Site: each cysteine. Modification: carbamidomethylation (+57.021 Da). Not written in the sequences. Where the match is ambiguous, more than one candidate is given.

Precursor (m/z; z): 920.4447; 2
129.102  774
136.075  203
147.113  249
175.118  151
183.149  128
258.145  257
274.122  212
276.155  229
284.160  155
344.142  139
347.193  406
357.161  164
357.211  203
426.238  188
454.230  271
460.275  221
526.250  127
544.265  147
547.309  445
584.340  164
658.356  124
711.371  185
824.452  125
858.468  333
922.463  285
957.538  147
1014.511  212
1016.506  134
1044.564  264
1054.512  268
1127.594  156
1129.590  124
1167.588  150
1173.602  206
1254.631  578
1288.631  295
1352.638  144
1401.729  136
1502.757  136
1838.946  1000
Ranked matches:
1. LCTLDESVSLATM[Oxidation]IDR [fairly high]
Elemental formula: C75H130N20O29S2; Calculated mass: 1838.8754 Da; Mass error: -0.3 ppm; Explained intensity: 23%; Observed mass: 1838.875 Da
Fragment ions:
129.102  774 <unassigned>
136.075  203 <unassigned>
147.113  249 <unassigned>
175.118  151 <y1>
183.149  128 <unassigned>
258.145  257 <unassigned>
274.122  212 <b2>
276.155  229 <unassigned>
284.160  155 <unassigned>
344.142  139 <unassigned>
347.193  406 <unassigned>
357.161  164 <b3-H2O>
357.211  203 <unassigned>
426.238  188 <unassigned>
454.230  271 <unassigned>
460.275  221 <unassigned>
526.250  127 <unassigned>
544.265  147 <unassigned>
547.309  445 <unassigned>
584.340  164 <unassigned>
658.356  124 <y6-CH4SO>
711.371  185 <unassigned>
824.452  125 <unassigned>
858.468  333 <y8-CH4SO>
922.463  285 <y8>
957.538  147 <y9-CH4SO>
1014.511  212 <unassigned>
1016.506  134 <unassigned>
1044.564  264 <y10-CH4SO>
1054.512  268 <unassigned>
1127.594  156 <unassigned>
1129.590  124 <unassigned>
1167.588  150 <unassigned>
1173.602  206 <unassigned>
1254.631  578 <unassigned>
1288.631  295 <y12-CH4SO>
1352.638  144 <y12>
1401.729  136 <y13-CH4SO>
1502.757  136 <unassigned>
1838.946  1000 <unassigned>

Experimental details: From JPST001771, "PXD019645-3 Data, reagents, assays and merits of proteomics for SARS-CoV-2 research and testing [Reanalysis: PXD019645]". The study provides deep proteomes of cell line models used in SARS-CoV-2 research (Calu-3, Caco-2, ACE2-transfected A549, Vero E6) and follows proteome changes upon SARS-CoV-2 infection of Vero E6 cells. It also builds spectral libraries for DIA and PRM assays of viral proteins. Sample details: material: cells. Digestion of the proteins employed trypsin. The instrument in this experiment was Orbitrap Fusion Lumos.